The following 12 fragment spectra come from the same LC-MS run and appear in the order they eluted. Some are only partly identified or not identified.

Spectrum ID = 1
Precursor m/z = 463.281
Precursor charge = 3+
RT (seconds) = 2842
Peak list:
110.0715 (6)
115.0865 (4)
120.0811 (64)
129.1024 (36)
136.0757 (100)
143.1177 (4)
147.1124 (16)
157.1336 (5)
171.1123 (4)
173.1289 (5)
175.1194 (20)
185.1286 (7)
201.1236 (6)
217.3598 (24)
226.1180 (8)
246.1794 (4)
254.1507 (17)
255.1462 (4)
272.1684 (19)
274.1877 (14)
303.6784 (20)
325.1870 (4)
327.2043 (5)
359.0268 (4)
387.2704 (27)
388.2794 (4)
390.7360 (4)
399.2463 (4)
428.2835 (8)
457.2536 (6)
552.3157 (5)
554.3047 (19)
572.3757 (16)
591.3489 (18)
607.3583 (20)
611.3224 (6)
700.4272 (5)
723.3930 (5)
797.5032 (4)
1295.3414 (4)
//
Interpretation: KVLSYPQVNIVK
ID confidence: 99%
Other possibilities: none found
Formula: C65H110N16O17
Theoretical neutral mass: 1386.8235 Da
Intensity explained: 40%
Taxon: Streptococcus mutans
Assigned peaks: y_1-H2O 129.1024, immonium Y 136.0757, y_1 147.1124, y_2 246.1794, internal PQV 325.1870, internal VNI 327.2043, y_7-NH3++ 390.7360, y_7++ 399.2463, b_4 428.2835, internal PQVNI 552.3157, y_5 572.3757, b_5 591.3489, y_6 700.4272

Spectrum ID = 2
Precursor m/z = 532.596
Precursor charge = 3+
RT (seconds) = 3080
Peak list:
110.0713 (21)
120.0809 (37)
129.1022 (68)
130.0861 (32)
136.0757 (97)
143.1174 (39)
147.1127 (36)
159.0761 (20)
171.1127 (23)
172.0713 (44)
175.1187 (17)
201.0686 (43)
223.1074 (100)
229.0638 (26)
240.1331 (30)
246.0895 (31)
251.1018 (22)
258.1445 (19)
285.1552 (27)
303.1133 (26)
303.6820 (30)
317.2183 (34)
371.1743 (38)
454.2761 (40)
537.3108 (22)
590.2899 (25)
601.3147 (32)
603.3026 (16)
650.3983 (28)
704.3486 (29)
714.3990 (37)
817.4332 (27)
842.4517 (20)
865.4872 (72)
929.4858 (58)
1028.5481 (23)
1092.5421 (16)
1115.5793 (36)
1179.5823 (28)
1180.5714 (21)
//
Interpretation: MNGLSYSQLM(+15.99)HGLK via the M+1 peak
ID confidence: 90%
Other possibilities: none found
Formula: C68H111N19O21S2
Theoretical neutral mass: 1593.7643 Da
Intensity explained: 80%
Assigned peaks: immonium H 110.0713, y_1-H2O 129.1022, y_1-NH3 130.0861, immonium Y 136.0757, internal GL-CO 143.1174, y_1 147.1127, internal GL 171.1127, internal NG 172.0713, internal SY-CO 223.1074, b_2-NH3 229.0638, internal GLS-H2O 240.1331, b_2 246.0895, internal SY 251.1018, internal GLS 258.1445, internal NGL 285.1552, b_3 303.1133, y_3 317.2183, y_4 454.2761, y_5-CH4SO 537.3108, y_10++ 590.2899, y_5 601.3147, y_6-CH4SO 650.3983, y_6 714.3990, y_7 842.4517, y_8-CH4SO 865.4872, y_8 929.4858, y_9-CH4SO 1028.5481, y_9 1092.5421, y_10-CH4SO 1115.5793, y_10 1179.5823

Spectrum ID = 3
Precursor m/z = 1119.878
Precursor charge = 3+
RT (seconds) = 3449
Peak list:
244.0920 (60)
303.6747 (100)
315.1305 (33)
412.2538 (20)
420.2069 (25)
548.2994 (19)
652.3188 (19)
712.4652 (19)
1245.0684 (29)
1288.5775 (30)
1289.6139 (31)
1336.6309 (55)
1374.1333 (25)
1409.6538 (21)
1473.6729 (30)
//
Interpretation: LAINEAGISPEEVNYVNAHGTSTQANEKGESK
ID confidence: 60%
Other possibilities: none found
Assigned peaks: internal NE 244.0920, b_4 412.2538, y_4 420.2069, y_5 548.2994, b_7-NH3 652.3188, y_23++ 1245.0684, y_24++ 1288.5775, y_13 1336.6309, y_14 1473.6729

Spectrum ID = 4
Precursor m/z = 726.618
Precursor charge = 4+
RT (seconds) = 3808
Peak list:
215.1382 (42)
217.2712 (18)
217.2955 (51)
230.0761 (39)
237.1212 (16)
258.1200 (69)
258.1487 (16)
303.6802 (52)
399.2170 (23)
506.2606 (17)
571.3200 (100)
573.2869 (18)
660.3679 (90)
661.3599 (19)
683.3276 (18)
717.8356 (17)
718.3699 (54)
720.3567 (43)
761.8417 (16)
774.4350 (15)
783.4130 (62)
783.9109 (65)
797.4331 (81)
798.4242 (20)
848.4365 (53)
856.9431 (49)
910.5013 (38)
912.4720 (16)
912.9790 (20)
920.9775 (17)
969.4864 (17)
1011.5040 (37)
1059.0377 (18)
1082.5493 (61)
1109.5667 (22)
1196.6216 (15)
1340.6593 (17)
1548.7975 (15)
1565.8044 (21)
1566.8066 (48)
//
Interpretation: LTNDNGATYIQFPKDSEVIHSGQLQK
ID confidence: 90%
Other possibilities: none found
Formula: C127H199N35O43
Theoretical neutral mass: 2902.4461 Da
Intensity explained: 51%
Taxon: Streptococcus mutans
Assigned peaks: b_2 215.1382, internal ND 230.0761, y_2-NH3 258.1487, y_7++ 399.2170, internal TYIQ 506.2606, y_6 660.3679, y_14++ 783.4130, y_14++ iso1 783.9109, y_7 797.4331, y_15-NH3++ 848.4365, y_15++ 856.9431, y_8 910.5013, y_16-NH3++ 912.4720, y_16-NH3++ iso1 912.9790, y_16++ 920.9775, y_18++ 1059.0377, y_19++ 1109.5667, y_12 1340.6593, y_14-NH3 1548.7975, y_14 1565.8044

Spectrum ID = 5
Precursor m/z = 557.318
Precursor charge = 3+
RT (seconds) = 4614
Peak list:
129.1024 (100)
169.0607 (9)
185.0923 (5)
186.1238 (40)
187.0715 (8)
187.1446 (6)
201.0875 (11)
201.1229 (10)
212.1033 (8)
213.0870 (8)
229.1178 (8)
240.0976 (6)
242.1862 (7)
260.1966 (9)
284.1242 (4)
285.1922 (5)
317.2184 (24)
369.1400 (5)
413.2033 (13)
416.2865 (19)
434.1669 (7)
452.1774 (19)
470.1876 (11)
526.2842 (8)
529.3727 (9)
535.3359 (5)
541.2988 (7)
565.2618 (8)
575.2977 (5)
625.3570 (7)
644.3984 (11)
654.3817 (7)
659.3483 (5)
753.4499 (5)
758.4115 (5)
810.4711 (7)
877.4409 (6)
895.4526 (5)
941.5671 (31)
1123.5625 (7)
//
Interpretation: EGAETLKPSLDLVGKI
ID confidence: 99%
Other possibilities: none found
Formula: C74H128N18O25
Theoretical neutral mass: 1668.9298 Da
Intensity explained: 42%
Taxon: Streptococcus mutans
Assigned peaks: b_2-H2O 169.0607, b_2 187.0715, b_3-H2O 240.0976, y_2-H2O 242.1862, y_2 260.1966, internal VGK 285.1922, y_3 317.2184, b_4-H2O 369.1400, internal PSLD 413.2033, y_4 416.2865, b_5-H2O 470.1876, internal PSLDL 526.2842, y_5 529.3727, y_10++ 535.3359, internal PSLDLV 625.3570, y_6 644.3984, b_9-H2O 895.4526, y_9 941.5671, b_11-H2O 1123.5625

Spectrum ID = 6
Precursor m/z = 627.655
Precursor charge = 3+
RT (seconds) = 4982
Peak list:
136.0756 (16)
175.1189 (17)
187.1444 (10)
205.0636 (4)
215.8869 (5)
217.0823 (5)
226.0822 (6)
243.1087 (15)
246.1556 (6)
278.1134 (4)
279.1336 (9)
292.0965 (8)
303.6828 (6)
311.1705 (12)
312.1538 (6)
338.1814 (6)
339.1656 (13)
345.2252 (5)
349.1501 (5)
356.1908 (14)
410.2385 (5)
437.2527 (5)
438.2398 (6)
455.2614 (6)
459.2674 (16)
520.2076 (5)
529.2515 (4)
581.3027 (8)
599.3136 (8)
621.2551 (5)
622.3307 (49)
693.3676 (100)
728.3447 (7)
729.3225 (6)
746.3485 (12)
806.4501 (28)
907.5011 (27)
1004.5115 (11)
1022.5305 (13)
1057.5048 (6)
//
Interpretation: QNIVSGM(+15.99)LDTIAYNVAR
ID confidence: 99%
Other possibilities: none found
Formula: C80H133N23O27S
Theoretical neutral mass: 1879.9462 Da
Intensity explained: 87%
Taxon: Streptococcus mutans
Assigned peaks: immonium Y 136.0756, y_1 175.1189, internal GM(+15.99) 205.0636, internal DT 217.0823, b_2-NH3 226.0822, b_2 243.1087, y_2 246.1556, internal YN 278.1134, internal SGM(+15.99) 292.0965, b_3-H2O 338.1814, b_3-NH3 339.1656, y_3 345.2252, internal AYN 349.1501, b_3 356.1908, b_4-H2O 437.2527, b_4-NH3 438.2398, b_4 455.2614, y_4 459.2674, b_6-H2O 581.3027, b_6 599.3136, y_5 622.3307, y_6 693.3676, b_7-H2O 728.3447, b_7-NH3 729.3225, b_7 746.3485, y_7 806.4501, y_8 907.5011, y_9-H2O 1004.5115, y_9 1022.5305, b_10-H2O 1057.5048

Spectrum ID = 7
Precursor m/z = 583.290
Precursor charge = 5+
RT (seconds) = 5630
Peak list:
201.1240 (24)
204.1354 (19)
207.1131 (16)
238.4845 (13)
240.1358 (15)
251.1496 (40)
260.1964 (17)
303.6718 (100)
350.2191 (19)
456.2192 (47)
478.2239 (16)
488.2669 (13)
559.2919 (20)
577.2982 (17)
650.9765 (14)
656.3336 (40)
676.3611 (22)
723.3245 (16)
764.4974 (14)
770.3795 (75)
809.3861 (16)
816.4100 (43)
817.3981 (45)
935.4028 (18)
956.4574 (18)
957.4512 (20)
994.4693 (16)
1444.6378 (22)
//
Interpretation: VVVTGYGVTSPIGHTPEDFWNSLHDGK
ID confidence: 90%
Other possibilities: none found
Formula: C132H194N34O41
Theoretical neutral mass: 2911.4141 Da
Intensity explained: 32%
Taxon: Streptococcus mutans
Assigned peaks: y_2 204.1354, y_4 456.2192, y_6 656.3336, b_7 676.3611, y_7 770.3795, y_8 956.4574, y_12 1444.6378

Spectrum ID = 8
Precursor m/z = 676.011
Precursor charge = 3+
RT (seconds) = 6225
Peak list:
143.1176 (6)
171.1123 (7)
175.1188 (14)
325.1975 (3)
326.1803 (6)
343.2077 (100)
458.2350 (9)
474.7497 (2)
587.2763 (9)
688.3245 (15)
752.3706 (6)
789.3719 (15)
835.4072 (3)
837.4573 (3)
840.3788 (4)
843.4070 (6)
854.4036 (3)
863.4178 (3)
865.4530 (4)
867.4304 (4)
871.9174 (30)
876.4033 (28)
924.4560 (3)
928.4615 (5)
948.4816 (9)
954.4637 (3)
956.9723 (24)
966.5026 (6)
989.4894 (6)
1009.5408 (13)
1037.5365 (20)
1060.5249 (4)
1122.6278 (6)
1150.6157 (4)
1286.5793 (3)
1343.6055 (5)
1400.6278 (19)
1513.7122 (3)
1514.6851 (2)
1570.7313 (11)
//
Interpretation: SPIYTDNRITLSYPETR
ID confidence: 90%
Other possibilities: none found
Formula: C89H140N24O30
Theoretical neutral mass: 2025.0167 Da
Intensity explained: 10%
Taxon: Streptococcus mutans
Assigned peaks: y_1 175.1188, y_8-H2O++ 474.7497, y_6 752.3706, y_7 865.4530, b_15-NH3++ 867.4304, y_8-H2O 948.4816, y_8 966.5026

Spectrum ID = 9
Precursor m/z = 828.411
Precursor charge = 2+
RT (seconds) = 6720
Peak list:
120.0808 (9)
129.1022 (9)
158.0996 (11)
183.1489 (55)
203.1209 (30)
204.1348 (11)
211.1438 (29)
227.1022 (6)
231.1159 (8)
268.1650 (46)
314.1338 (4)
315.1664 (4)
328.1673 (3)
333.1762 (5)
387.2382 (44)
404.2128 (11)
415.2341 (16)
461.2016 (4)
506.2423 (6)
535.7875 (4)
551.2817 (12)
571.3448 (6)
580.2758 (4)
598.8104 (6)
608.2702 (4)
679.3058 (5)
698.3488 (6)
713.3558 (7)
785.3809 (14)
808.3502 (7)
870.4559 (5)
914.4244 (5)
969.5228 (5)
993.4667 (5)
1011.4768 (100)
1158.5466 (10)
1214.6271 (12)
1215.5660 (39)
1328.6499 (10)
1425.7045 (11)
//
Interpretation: MVPLGFPESFFAEGK
ID confidence: 99%
Other possibilities: none found
Formula: C79H114N16O21S
Theoretical neutral mass: 1654.8065 Da
Intensity explained: 82%
Assigned peaks: immonium F 120.0808, y_1-H2O 129.1022, internal PL-CO 183.1489, a_2 203.1209, y_2 204.1348, internal PL 211.1438, internal PE 227.1022, b_2 231.1159, internal PLG 268.1650, internal PES 314.1338, y_3-H2O 315.1664, b_3 328.1673, y_3 333.1762, y_4 404.2128, internal PLGF 415.2341, internal FPES 461.2016, y_9++ 506.2423, y_5 551.2817, internal PESFF 608.2702, internal PESFFA 679.3058, y_6 698.3488, y_13++ 713.3558, y_7 785.3809, y_8 914.4244, y_9-H2O 993.4667, y_9 1011.4768, y_10 1158.5466, y_11 1215.5660, y_12 1328.6499, y_13 1425.7045

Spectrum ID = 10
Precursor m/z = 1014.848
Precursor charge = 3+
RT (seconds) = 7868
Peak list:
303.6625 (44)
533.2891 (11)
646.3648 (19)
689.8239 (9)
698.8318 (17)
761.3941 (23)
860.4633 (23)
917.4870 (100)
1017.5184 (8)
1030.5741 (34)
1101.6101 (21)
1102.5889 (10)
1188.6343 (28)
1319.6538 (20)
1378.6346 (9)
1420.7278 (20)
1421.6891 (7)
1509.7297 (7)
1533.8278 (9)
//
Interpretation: TSSVNKGETLYDTILTMSALGVDIC(+57.02)VVR
ID confidence: 90%
Other possibilities: none found
Formula: C130H220N34O45S2
Theoretical neutral mass: 3041.5413 Da
Intensity explained: 81%
Taxon: Streptococcus mutans
Assigned peaks: y_4 533.2891, y_5 646.3648, b_13-H2O++ 689.8239, b_13++ 698.8318, y_6 761.3941, y_7 860.4633, y_8 917.4870, b_10 1017.5184, y_9 1030.5741, y_10 1101.6101, y_11 1188.6343, b_13-H2O 1378.6346, y_13 1420.7278, b_14 1509.7297, y_14 1533.8278

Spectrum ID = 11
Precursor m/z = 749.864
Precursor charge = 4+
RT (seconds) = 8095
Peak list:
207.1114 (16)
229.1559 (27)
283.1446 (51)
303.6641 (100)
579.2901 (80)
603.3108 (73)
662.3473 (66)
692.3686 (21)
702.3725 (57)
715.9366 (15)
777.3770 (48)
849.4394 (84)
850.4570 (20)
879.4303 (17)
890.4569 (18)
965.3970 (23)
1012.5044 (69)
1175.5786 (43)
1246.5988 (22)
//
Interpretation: AAQYVEDGMIVGLGTGSTAYYFVEEIGR
ID confidence: 90%
Other possibilities: none found
Formula: C134H202N32O44S
Theoretical neutral mass: 2995.4273 Da
Intensity explained: 44%
Taxon: Streptococcus mutans
Assigned peaks: y_5 603.3108, y_6 702.3725, y_7 849.4394, b_9 965.3970, y_8 1012.5044, y_9 1175.5786, y_10 1246.5988

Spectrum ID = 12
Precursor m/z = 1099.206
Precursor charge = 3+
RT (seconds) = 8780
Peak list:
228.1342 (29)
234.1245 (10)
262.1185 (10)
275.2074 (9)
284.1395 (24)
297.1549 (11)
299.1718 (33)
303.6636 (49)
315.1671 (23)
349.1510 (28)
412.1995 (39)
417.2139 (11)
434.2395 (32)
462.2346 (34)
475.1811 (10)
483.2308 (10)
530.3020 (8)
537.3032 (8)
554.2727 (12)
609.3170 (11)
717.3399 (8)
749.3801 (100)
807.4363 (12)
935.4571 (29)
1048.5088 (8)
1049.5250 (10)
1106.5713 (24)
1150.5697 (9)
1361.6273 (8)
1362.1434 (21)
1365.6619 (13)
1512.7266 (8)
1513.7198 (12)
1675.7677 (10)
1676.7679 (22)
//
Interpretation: LSNFLPWQAAYSELYFTDTLWPDFDKK
ID confidence: 90%
Other possibilities: none found
Formula: C159H219N33O44
Theoretical neutral mass: 3294.5914 Da
Intensity explained: 57%
Taxon: Streptococcus mutans
Assigned peaks: y_2 275.2074, b_3-H2O 297.1549, b_3 315.1671, internal SNF 349.1510, internal PWQ 412.1995, a_4 434.2395, b_4 462.2346, internal PDFD 475.1811, internal PWQA 483.2308, y_4 537.3032, internal PWQAA 554.2727, y_6 749.3801, y_7 935.4571, b_12-NH3 1361.6273, y_11 1365.6619, y_12 1512.7266, y_12 iso1 1513.7198, y_13 1675.7677

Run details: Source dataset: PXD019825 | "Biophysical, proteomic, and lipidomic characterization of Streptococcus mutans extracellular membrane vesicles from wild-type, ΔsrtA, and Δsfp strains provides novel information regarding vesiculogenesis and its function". The analysed material came from Streptococcus mutans serotype C. Conditions of this sample: material: cytoplasmic membrane; medium: Terleckyj defined medium; genotype: wild type. Digestion enzyme: trypsin. Spectra from Q Exactive HF.